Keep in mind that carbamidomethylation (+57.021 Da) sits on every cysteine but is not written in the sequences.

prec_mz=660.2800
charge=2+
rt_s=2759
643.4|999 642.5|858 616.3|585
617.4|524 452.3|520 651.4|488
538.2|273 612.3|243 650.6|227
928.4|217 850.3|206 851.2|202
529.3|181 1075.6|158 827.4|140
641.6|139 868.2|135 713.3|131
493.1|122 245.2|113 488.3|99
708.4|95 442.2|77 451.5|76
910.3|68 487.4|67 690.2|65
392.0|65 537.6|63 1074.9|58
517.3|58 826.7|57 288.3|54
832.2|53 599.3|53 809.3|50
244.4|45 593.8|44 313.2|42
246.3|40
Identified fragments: [(452.3, "y4+"), (651.4, "parent-H2O++"), (538.2, "y9++"), (612.3, "y5+"), (928.4, "y8+"), (850.3, "b7-H2O+"), (529.3, "y9-H2O++"), (1075.6, "y9+"), (827.4, "y7+"), (868.2, "b7+"), (713.3, "y6+"), (493.1, "b4+"), (245.2, "b2+"), (708.4, "b6+"), (910.3, "y8-H2O+"), (690.2, "b6-H2O+"), (392.0, "b3+"), (809.3, "y7-H2O+"), (593.8, "y10-H2O++")]
First choice: DEFTNTCPSDK[Label:13C(6)]
Confidence: 99%
Not ruled out: none
Error: +0.9 ppm
Explained intensity: 43%
Source protein: Chloride intracellular channel protein 4 (Clic4, Q9QYB1)
Organism: Mus musculus
Residues whose order the peaks leave open: D1-E2, P8-K11

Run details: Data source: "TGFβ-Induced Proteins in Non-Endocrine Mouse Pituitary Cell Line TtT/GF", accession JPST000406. Organism: Mus musculus. Recorded for this sample: strain: TtT/GF; material: cultured cells; silac mix: vehicle (light) and SB431542 TGFβ receptor I inhibitor (heavy); fraction: fraction 1. The digestion used trypsin. What were the spectra measured on? LTQ Orbitrap. The fragment scans are low resolution (about ±0.5 m/z).